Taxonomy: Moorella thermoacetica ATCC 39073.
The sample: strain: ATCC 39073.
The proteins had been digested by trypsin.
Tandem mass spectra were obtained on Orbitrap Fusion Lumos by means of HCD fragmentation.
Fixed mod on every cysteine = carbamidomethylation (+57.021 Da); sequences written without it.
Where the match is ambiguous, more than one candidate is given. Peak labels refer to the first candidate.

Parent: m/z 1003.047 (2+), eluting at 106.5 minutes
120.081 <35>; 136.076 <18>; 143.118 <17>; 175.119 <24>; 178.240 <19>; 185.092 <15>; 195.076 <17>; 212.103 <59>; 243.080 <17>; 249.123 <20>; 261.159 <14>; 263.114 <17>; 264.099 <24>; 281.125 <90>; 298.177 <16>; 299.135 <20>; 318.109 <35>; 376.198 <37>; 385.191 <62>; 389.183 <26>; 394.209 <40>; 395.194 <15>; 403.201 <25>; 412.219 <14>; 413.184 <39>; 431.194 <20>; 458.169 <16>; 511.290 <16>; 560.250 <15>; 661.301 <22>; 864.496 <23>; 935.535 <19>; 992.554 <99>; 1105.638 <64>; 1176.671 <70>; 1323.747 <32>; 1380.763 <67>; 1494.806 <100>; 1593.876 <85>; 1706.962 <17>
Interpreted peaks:
* 175.12 = y1
* 864.50 = y8
* 935.54 = y9
* 992.55 = y10
* 1105.64 = y11
* 1176.67 = y12
* 1323.75 = y13
* 1380.76 = y14
* 1494.81 = y15
* 1593.88 = y16
* 1706.96 = y17
* 212.10 = b2
* 299.14 = b3
* 412.22 = b4
* 511.29 = b5
* 376.20 = y3-NH3
* 195.08 = b2-NH3
* 281.13 = b3-H2O
* 394.21 = b4-H2O
* 395.19 = b4-NH3
* 185.09 = int PS
* 261.16 = int LF
* 298.18 = int PSI
* 120.08 = Imm-F
Ranked matches:
* NPSIVNGFALGASSIALFAR	99%
Mods: none; Formula: C91H145N25O26; Calculated mass: 2004.0793 Da; Bond coverage: 12 of 19; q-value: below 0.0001; Protein: Putative K(+)-stimulated pyrophosphate-energized sodium pump 1 (hppA1, Q2RIS7); Protein's organism: Moorella thermoacetica; Observed mass: 2004.079 Da; Residues the ladder does not order: N1-P2, S13-A19